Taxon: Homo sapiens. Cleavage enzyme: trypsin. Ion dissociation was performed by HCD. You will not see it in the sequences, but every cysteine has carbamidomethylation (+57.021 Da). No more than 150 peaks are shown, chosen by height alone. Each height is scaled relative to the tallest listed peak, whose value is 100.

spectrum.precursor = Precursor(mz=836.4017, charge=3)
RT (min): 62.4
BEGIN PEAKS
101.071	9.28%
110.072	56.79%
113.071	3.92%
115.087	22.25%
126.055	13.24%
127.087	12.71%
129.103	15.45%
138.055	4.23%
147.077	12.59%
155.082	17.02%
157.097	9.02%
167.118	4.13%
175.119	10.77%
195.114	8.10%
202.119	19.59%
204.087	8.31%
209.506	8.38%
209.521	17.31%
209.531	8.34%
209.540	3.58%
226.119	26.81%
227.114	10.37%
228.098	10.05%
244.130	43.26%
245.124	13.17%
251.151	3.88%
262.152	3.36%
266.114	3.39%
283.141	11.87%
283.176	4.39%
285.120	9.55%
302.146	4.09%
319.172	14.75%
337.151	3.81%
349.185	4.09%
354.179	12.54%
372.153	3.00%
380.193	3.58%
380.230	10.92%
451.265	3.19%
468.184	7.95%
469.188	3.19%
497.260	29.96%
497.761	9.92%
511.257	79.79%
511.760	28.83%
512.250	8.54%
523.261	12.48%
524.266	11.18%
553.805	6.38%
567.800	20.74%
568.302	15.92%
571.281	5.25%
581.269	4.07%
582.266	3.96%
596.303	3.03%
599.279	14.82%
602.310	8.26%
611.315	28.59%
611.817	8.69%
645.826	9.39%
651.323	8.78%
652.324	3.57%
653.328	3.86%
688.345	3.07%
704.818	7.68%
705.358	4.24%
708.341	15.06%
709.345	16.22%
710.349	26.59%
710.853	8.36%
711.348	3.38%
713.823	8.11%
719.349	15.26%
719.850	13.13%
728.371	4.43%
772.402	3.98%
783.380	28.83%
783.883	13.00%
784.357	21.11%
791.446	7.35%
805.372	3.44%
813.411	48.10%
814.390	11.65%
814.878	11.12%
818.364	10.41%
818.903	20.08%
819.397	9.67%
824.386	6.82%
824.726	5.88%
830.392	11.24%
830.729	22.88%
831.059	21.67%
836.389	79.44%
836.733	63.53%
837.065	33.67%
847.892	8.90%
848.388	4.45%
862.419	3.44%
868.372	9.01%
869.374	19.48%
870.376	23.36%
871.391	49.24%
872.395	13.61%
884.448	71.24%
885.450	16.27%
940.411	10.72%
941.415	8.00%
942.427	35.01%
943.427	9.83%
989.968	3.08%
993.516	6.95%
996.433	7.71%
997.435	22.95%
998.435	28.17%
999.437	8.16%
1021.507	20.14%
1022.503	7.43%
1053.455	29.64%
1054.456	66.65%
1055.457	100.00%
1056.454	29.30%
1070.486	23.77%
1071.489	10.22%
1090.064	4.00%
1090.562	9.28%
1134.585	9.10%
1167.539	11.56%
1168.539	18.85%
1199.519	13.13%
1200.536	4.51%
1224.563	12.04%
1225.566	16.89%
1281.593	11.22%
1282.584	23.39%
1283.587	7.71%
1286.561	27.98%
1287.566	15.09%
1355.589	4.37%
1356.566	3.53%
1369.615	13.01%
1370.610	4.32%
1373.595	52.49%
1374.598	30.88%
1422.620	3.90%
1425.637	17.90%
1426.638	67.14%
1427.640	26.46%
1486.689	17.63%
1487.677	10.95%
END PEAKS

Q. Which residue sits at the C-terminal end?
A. That is arginine (R).

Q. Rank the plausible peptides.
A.
  RLLEGEDAHLSSQ[Deamidated]QASGQSYSSR 99%

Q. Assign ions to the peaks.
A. 511.26 -> b9²⁺, 884.45 -> b8, 110.07 -> immonium H, 1373.60 -> y13, 871.39 -> y8, 813.41 -> b7, 942.43 -> y9, 1374.60 -> y13+i, 1053.46 -> y10-NH3, 511.76 -> b9²⁺+i, 783.38 -> b14²⁺, 611.32 -> b11²⁺, 998.44 -> y19²⁺, 1286.56 -> y12, 710.35 -> b13-H2O²⁺, 1070.49 -> y10, 830.73 -> prec-NH3³⁺, 831.06 -> prec-NH3³⁺+i, 784.36 -> y7, 567.80 -> b10²⁺, 1021.51 -> b9, 818.90 -> b15²⁺, 1486.69 -> y14, 885.45 -> b8+i, 568.30 -> b10²⁺+i, 719.35 -> b13²⁺, 1287.57 -> y12+i, 599.28 -> y5, 872.40 -> y8+i, 245.12 -> y2-NH3, 719.85 -> b13²⁺+i, 1199.52 -> y11, 783.88 -> b14²⁺+i, 127.09 -> b2-NH3²⁺, 1167.54 -> y22-NH3²⁺, 830.39 -> prec-H2O³⁺, 175.12 -> y1, 1071.49 -> y10+i, 943.43 -> y9+i, 819.40 -> b15²⁺+i, 645.83 -> b12-H2O²⁺, 101.07 -> immonium Q, 1134.59 -> b10, 847.89 -> y16²⁺, 611.82 -> b11²⁺+i, 512.25 -> y4, 710.85 -> b13-H2O²⁺+i, 602.31 -> b11-H2O²⁺, 1022.50 -> b9+i, 993.52 -> a9, 848.39 -> y16²⁺+i, 1355.59 -> y13-H2O, 349.19 -> y3, 581.27 -> y5-H2O, 251.15 -> internal HL, 1356.57 -> y13-NH3, 862.42 -> b16²⁺, 262.15 -> y2, 989.97 -> b19-NH3²⁺

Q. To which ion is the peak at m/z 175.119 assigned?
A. The annotation at m/z 175.119 is y1, which stands for the last residue (R), charge 1+.

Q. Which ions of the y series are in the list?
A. y1, y2, y3, y4, y5, y7, y8, y9, y10, y11, y12, y13, y14, y16 and y19.

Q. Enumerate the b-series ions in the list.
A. b7, b8, b9, b10, b11, b13, b14, b15 and b16.

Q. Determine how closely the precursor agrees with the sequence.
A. m/z calculated: 836.3968. Resulting error: +5.9 ppm.